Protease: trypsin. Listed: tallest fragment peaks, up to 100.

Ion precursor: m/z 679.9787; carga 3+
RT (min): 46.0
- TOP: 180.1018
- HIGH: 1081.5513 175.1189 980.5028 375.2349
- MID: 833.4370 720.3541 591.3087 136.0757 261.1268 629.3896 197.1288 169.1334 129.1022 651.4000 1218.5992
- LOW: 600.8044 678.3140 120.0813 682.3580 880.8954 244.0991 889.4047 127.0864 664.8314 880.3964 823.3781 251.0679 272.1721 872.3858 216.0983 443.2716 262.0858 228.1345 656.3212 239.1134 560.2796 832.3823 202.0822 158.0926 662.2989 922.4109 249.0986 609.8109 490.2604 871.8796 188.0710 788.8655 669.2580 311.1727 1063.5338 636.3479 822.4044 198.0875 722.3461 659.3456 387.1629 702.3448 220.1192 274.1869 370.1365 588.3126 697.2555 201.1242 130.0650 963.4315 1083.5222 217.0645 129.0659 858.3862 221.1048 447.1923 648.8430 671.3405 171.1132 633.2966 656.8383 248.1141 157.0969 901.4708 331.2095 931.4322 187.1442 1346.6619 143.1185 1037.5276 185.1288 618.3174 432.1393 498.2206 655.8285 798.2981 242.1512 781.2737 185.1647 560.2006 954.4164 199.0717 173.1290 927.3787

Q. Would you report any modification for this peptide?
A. Yes. Modification entry: oxidation on M2.

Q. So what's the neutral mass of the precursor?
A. By the relation M = (m/z − 1.00728) × 3, M is 2036.914 Da.

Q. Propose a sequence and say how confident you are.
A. LM[Oxidation]NSDDQHTFIETDTVR, probability 0.99

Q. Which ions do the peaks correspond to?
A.
imm F 120.0813
y1-NH3 158.0926
internal TV-CO 173.1290
y1 175.1189
b2-CH4SO 197.1288
internal TV 201.1242
internal NS 202.0822
internal HT-H2O 221.1048
internal HT 239.1134
b2 261.1268
internal M[Oxidation]N 262.0858
y2 274.1869
b3-CH4SO 311.1727
y3 375.2349
internal NSDD 432.1393
y4 490.2604
b5-NH3 560.2006
y5 591.3087
y10-H2O^2+ 600.8044
y10^2+ 609.8109
y11-H2O^2+ 664.8314
y6-H2O 702.3448
y6 720.3541
y12-H2O^2+ 722.3461
y13^2+ 788.8655
y14-H2O^2+ 823.3781
y14^2+ 832.3823
y7 833.4370
y15-H2O^2+ 880.3964
y15-NH3^2+ 880.8954
y15^2+ 889.4047
y16-NH3^2+ 954.4164
y8 980.5028
y9-H2O 1063.5338
y9 1081.5513
y10 1218.5992
y11 1346.6619

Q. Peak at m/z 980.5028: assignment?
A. m/z 980.5028: y8, the last 8 residues (FIETDTVR), charge 1+.

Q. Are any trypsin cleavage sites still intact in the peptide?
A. No, none.